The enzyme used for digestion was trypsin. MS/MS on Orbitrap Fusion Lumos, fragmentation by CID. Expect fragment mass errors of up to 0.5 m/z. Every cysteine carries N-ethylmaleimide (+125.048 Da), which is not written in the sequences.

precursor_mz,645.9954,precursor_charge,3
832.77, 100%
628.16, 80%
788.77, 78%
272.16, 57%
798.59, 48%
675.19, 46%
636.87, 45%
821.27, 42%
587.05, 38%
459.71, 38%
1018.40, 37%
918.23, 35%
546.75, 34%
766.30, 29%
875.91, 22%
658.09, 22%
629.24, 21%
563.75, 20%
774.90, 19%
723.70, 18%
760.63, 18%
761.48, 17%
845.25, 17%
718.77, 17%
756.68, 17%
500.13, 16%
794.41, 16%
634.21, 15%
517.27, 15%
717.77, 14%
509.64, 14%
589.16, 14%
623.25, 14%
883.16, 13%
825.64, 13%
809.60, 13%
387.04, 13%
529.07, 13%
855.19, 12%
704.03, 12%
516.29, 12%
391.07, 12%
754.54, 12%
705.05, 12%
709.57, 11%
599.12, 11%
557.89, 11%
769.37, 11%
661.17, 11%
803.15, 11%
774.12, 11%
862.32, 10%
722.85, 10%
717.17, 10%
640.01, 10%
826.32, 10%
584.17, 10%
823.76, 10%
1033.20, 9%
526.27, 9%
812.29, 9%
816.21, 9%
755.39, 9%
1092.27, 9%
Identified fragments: 272.16 [y2] | 387.04 [y3] | 500.13 [y4] | 587.05 [y5] | 658.09 [y6] | 821.27 [y7] | 918.23 [y8] | 459.71 [y8^2+] | 1033.20 [y9] | 517.27 [y9^2+] | 704.03 [y12^2+] | 760.63 [y13^2+] | 529.07 [b4] | 628.16 [b5] | 1018.40 [b8] | 509.64 [b8^2+] | 675.19 [b11^2+] | 718.77 [b12^2+] | 832.77 [b14^2+] | 629.24 [b5 isotope]
ID: RMQIVFQDPYASLDPR
Match probability: 99%
Formula: C86H134N24O25S
Monoisotopic mass: 1934.9673 Da
Bond coverage: 11 of 15
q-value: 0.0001
Stretches of unproven order: R1-Q3, F6-Q7, P15-R16